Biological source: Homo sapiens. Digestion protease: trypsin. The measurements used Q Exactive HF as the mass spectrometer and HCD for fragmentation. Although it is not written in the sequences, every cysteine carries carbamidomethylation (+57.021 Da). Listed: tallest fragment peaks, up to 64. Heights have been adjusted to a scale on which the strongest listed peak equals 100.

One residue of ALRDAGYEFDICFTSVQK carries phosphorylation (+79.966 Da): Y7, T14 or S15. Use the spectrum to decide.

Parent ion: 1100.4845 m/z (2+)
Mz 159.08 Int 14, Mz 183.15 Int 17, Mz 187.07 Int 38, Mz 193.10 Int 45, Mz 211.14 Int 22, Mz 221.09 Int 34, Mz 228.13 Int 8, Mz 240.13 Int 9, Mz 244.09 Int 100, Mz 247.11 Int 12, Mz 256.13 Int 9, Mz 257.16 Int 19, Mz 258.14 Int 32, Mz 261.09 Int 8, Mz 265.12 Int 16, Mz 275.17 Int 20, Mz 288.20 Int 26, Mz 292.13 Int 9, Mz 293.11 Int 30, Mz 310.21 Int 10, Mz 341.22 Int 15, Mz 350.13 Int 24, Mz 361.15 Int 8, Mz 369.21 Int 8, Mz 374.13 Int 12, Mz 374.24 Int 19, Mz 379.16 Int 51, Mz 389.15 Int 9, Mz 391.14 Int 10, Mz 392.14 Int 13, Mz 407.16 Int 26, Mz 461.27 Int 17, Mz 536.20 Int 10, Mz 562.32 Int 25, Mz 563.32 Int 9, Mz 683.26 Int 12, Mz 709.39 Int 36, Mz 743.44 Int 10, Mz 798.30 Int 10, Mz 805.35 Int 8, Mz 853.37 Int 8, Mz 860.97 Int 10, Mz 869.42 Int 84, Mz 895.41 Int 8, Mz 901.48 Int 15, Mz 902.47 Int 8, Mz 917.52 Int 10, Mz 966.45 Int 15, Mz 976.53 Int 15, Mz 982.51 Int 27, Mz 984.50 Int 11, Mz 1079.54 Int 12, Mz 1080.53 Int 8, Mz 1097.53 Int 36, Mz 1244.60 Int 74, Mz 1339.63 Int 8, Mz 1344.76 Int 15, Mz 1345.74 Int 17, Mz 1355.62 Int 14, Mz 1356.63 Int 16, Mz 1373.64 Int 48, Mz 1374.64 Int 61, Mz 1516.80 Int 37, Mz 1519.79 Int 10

Checked against y7 at 869.42, y10 at 1244.60 and y11 at 1373.64: Y7 fits, no fit for T14. The signal assigned to y7 at 869.42, y10 at 1244.60 and y11 at 1373.64 is compatible with Y7 and not with S15. Localized to Y7: ALRDAGY[Phospho]EFDICFTSVQK.

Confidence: 99%
Assignments: 244.09: int. DAG, 869.42: y7, 1244.60: y10, 1374.64: y11 isotope, 1373.64: y11, 1097.53: y9, 709.39: y6, 258.14: y2-NH3, 982.51: y8, 562.32: y5, 275.17: y2, 374.24: y3, 257.16: y2-H2O, 461.27: y4, 1356.63: y11-H2O isotope, 1355.62: y11-H2O, 392.14: int. EFD, 374.13: int. EFD-H2O, 389.15: int. DIC